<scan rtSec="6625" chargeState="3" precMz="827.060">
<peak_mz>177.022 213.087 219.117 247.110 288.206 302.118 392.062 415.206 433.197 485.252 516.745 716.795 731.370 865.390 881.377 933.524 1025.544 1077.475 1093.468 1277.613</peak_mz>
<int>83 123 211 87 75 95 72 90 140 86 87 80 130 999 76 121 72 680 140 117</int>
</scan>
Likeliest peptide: M(ox)VDQKLPGM(ox)IGSLPDPFGEEMR (60%)
Annotated peaks:
mz,ion
213.087,int. PD
219.117,a2
247.110,b2
302.118,int. PGM(ox)
433.197,y7++
516.745,b9++
731.370,b6
865.390,y7
1077.475,y9

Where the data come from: Species of origin: Mus musculus. Proteins were cut into peptides with trypsin. Fragmentation was carried out by HCD, with Orbitrap Exploris 480 as the instrument.